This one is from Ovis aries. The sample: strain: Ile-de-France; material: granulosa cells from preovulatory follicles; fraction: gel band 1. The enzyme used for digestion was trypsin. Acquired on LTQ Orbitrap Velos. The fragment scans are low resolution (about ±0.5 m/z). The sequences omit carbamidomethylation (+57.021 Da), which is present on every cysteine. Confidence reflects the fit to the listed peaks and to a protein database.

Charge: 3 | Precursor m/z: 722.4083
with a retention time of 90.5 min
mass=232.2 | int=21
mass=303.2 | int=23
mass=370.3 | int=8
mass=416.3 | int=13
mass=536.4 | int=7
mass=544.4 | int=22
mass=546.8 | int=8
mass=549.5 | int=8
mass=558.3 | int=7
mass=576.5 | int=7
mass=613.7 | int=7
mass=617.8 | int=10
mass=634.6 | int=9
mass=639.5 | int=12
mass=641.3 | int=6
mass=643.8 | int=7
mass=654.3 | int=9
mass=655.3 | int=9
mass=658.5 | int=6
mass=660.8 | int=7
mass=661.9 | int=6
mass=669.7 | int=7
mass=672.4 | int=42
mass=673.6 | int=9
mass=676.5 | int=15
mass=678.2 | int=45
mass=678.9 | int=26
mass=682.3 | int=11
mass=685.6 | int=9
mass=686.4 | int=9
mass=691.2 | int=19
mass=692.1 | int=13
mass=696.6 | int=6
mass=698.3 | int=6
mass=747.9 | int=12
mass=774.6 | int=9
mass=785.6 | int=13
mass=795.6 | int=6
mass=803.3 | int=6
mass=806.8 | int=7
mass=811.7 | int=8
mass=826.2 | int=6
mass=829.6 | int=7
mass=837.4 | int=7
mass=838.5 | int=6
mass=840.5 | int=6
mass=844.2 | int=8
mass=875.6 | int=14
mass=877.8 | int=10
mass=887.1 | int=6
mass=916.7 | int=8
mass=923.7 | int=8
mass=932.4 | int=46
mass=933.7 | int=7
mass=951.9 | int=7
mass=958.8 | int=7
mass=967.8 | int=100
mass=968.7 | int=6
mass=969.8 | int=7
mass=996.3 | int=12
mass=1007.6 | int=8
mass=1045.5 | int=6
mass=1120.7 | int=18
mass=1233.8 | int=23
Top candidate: ALVQTEDHLLLFLQQLAGR
Assignment confidence: 0.99
Could also be: none found
Mods: none
Calculated monoisotopic mass: 2164.2004 Da
Precursor error: +1.2 ppm
Cleavages seen: 11 of 18
Precursor neutral mass: 2164.203 Da
Assigned peaks:
232.2,y2
303.2,y3
416.3,y4
544.4,y5
617.8,b11(2+)
654.3,y6-H2O
672.4,y6
673.6,y6 13C
691.2,b12(2+)
747.9,b13(2+)
785.6,y7
811.7,b14(2+)
875.6,b15(2+)
877.8,y15(2+)
932.4,y8 or b16(2+)
967.8,b17(2+)
996.3,b18(2+)
1007.6,b9
1045.5,y9
1120.7,b10
1233.8,b11